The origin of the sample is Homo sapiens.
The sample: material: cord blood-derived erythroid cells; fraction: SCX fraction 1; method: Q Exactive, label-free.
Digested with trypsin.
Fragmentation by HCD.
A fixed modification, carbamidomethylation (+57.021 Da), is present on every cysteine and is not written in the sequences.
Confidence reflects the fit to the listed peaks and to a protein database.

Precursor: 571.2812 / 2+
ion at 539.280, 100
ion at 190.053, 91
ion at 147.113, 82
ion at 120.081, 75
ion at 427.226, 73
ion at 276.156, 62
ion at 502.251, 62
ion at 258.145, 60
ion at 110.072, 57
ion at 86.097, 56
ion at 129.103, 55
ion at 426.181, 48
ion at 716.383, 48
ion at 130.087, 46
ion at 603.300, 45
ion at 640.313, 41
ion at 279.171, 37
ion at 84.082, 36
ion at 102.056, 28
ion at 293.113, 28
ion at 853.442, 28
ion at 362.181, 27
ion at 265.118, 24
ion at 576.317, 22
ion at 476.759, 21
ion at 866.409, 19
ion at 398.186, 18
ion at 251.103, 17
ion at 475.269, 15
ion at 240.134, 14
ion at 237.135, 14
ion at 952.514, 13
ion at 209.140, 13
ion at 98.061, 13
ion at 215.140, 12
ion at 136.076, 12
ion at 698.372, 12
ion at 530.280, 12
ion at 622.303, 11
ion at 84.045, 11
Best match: [+42.0106]-M[+15.9949]VHLTPEEK
Posterior probability: 0.99
Mass error: -0.6 ppm; Bonds covered: 7 of 8; Order not fixed by the main ion series: P6-E7
Fragment annotation: 84.045 -> imm(E-H2O), 84.082 -> imm(K-NH3), 86.097 -> imm(L/I), 102.056 -> imm(E), 110.072 -> imm(H), 129.103 -> y1-H2O, 130.087 -> y1-NH3, 147.113 -> y1, 190.053 -> b1, 209.140 -> int(VH-CO), 215.140 -> int(LT), 237.135 -> int(VH), 258.145 -> y2-H2O, 276.156 -> y2, 362.181 -> b3-CH4SO, 398.186 -> a3, 426.181 -> b3, 427.226 -> y7^2, 475.269 -> b4-CH4SO, 476.759 -> y8^2, 502.251 -> y4, 539.280 -> precursor-CH4SO^2, 576.317 -> b5-CH4SO, 603.300 -> y5, 622.303 -> b5-H2O, 640.313 -> b5, 698.372 -> y6-H2O, 716.383 -> y6, 853.442 -> y7, 866.409 -> b7, 952.514 -> y8